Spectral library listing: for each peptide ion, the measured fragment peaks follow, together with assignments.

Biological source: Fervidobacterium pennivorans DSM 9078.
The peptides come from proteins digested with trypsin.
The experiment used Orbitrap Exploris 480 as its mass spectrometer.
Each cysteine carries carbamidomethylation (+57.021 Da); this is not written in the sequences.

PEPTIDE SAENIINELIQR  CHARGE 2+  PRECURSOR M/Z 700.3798
120.081 7
129.102 13
131.081 25 a(2)
136.075 4
147.113 5
157.108 4 y(1)-H2O
159.076 27 b(2)
173.128 4
175.119 30 y(1)
199.180 20 II-CO internal
200.140 10 NI-CO internal
201.123 5
226.081 6 EN-H2O internal
226.532 11
226.564 28
227.139 3
227.175 14 II internal
228.134 16 NI internal
244.092 18 EN internal
258.145 3
272.173 4
288.119 13 b(3)
303.177 11 y(2)
315.129 3 AEN internal
357.134 4
357.185 6
385.136 7 b(4)-NH3
402.161 18 b(4)
403.156 3
416.262 9 y(3)
470.220 8
487.250 6 a(5)
498.222 9 b(5)-NH3
515.245 12 b(5)
529.348 14 y(4)
545.339 6
583.315 4
611.424 26
658.401 17
672.368 4
691.373 13 precursor-H2O(2+)
755.404 5 y(6)-NH3
760.406 5
771.321 5
772.432 59 y(6)
783.397 3
788.348 24
868.491 4 y(7)-NH3
885.515 100 y(7)
895.497 5
896.490 5
901.434 7
998.599 21 y(8)
1001.555 8
1069.624 11
1084.547 6
1095.592 4
1102.604 11
1112.638 21 y(9)
1170.664 5
1173.644 21
1224.655 6 y(10)-NH3
1241.685 5 y(10)
1242.672 7
P(correct): 99%